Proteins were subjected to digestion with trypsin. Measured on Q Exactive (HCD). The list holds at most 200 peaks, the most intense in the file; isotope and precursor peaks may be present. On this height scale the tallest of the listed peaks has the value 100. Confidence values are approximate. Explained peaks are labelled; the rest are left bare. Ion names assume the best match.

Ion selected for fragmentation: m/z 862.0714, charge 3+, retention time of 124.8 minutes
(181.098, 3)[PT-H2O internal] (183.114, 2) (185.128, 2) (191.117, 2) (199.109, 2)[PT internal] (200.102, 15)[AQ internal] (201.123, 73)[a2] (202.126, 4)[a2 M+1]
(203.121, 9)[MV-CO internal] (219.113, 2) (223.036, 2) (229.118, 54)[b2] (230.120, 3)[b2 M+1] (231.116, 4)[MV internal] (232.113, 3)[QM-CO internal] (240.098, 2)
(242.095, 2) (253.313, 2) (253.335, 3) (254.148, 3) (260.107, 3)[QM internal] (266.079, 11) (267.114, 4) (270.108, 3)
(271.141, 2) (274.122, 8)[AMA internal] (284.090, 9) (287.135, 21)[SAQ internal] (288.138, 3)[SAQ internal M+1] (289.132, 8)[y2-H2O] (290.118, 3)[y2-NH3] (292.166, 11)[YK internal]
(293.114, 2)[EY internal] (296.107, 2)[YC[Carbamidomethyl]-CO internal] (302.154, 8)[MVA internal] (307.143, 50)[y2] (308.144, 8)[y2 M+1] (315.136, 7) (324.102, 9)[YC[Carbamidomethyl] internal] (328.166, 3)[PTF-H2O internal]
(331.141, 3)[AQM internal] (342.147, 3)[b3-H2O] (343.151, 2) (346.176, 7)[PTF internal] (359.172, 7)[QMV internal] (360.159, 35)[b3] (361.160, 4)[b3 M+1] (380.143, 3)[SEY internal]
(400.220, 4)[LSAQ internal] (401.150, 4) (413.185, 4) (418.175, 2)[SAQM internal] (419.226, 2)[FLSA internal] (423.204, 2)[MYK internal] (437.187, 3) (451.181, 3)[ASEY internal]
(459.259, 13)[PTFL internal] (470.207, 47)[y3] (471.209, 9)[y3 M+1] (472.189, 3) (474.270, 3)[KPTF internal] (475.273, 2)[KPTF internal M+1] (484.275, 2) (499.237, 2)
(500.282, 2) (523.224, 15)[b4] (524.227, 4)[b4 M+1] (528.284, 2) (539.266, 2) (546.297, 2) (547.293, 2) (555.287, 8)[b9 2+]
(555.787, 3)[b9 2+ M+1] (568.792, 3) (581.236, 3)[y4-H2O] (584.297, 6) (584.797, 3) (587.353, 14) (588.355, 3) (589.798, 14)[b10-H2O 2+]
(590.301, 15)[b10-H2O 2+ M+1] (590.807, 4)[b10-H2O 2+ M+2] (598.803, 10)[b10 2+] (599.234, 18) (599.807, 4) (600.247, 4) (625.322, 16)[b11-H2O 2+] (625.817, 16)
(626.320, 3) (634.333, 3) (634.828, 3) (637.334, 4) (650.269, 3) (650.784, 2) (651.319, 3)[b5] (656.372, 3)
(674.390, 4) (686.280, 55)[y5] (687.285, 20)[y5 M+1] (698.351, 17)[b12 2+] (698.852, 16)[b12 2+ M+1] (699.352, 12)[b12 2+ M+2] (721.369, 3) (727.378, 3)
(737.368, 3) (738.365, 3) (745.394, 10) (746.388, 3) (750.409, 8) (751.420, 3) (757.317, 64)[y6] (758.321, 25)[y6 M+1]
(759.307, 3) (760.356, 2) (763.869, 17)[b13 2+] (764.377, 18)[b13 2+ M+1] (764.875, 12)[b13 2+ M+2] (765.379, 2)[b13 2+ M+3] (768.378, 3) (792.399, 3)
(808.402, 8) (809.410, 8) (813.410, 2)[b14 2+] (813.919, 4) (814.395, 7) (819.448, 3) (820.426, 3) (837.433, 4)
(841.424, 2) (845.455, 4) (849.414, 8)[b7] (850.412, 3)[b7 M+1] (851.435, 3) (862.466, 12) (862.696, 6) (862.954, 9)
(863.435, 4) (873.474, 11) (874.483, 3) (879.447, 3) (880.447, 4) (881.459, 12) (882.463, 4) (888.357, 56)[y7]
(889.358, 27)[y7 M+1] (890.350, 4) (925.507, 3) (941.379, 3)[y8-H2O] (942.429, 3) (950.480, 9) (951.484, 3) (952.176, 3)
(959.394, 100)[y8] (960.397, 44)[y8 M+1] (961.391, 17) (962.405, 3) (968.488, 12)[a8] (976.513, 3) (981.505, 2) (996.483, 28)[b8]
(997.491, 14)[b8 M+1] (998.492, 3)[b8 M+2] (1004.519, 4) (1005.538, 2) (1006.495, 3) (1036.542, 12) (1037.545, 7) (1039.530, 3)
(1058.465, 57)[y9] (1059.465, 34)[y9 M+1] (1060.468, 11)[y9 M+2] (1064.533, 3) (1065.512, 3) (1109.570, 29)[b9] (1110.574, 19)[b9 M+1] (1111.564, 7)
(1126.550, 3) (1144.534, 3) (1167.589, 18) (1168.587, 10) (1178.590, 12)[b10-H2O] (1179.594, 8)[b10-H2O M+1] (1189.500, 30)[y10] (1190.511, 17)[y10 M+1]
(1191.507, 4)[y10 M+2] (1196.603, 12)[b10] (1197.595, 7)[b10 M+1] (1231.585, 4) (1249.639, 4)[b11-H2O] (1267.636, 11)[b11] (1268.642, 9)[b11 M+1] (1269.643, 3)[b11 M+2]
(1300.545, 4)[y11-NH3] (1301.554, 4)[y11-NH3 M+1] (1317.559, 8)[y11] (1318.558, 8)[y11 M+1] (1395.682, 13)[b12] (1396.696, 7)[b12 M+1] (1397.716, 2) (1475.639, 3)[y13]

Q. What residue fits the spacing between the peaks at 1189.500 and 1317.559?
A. Peak-to-peak difference 128.059; matches glutamine (Q), residue mass 128.059.

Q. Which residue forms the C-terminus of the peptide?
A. Lysine (K)

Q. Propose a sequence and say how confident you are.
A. DIMYKPTFLSAQMVAMASEYC[Carbamidomethyl]K
Certainty: 0.99

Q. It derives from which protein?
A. Neurexin-4 (NEMVEDRAFT_v1g240263, A7RRW5), residues 530 to 551.

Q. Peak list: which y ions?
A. y2, y3, y5, y6, y7, y8, y9, y10, y11 and y13.